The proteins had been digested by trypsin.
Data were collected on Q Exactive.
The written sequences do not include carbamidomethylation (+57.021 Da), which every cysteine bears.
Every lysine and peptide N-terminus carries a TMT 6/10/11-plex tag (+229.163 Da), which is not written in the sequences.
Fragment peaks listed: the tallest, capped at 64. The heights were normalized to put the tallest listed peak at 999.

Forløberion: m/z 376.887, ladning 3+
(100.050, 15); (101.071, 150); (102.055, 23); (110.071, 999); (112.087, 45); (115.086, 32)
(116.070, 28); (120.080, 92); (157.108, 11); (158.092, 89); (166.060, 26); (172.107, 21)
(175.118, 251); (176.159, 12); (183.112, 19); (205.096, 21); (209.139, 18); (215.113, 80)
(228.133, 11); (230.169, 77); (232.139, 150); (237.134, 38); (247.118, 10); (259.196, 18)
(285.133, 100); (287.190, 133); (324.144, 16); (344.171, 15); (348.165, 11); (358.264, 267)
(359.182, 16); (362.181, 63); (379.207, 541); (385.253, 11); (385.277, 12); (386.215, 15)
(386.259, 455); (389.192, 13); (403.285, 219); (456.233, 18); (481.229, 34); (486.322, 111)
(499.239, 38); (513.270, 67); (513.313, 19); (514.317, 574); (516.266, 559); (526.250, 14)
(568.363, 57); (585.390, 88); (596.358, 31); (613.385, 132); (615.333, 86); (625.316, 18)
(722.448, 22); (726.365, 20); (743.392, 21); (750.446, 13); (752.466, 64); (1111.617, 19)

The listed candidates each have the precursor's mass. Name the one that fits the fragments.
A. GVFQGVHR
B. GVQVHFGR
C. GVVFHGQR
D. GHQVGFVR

B, i.e. GVQVHFGR.

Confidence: 99%
Ions assigned: 175.118 (y1), 232.139 (y2), 379.207 (y3), 516.266 (y4), 615.333 (y5), 743.392 (y6), 287.190 (b1), 386.259 (b2), 514.317 (b3), 613.385 (b4), 750.446 (b5), 157.108 (y1-H2O), 158.092 (y1-NH3), 215.113 (y2-NH3), 362.181 (y3-NH3), 499.239 (y4-NH3), 726.365 (y6-NH3), 596.358 (b4-NH3), 259.196 (a1), 358.264 (a2), 486.322 (a3), 585.390 (a4), 722.448 (a5), 205.096 (int(FG)), 209.139 (int(VH-CO)), 228.133 (int(VQ)), 237.134 (int(VH)), 285.133 (int(HF)), 101.071 (imm. Q), 110.071 (imm. H), 112.087 (imm. R-NH3), 120.080 (imm. F), 230.169 (cleaved tag)